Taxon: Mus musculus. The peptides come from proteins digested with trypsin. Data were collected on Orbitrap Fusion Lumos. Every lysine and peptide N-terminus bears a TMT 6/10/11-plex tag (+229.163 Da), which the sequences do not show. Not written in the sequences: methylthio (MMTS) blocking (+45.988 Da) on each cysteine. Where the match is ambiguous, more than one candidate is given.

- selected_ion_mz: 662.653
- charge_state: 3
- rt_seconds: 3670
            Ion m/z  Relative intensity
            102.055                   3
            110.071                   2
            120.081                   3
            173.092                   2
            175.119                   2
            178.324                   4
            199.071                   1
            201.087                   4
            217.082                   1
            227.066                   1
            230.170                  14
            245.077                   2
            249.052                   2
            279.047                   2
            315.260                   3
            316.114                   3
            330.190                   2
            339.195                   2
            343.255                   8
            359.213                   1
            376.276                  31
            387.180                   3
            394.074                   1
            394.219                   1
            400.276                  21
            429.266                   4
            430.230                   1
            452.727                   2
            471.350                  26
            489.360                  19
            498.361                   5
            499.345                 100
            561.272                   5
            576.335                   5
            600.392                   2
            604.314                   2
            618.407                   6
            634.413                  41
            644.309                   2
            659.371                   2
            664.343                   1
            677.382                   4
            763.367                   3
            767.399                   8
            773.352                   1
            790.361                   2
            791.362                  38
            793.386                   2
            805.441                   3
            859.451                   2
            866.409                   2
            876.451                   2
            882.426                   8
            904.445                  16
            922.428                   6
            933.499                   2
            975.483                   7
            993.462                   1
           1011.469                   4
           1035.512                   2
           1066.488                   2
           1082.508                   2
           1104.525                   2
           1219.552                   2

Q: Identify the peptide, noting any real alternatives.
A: ESN[Deamidated]TELAEDCEIK, probability 98%

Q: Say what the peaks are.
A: 791.362: b5, 376.276: y1, 471.350: y2-H2O, 489.360: y2, 904.445: b6, 230.170: tag ion, 882.426: y5, 767.399: y4, 975.483: b7, 618.407: y3, 561.272: b3, 1011.469: y6, 102.055: imm. E, 763.367: a5, 316.114: int. AED, 876.451: a6, 644.309: b4-H2O, 1219.552: b9, 600.392: y3-H2O, 1104.525: b8, 1082.508: y7, 993.462: y6-H2O, 773.352: b5-H2O, 359.213: b1, 394.074: int. EDC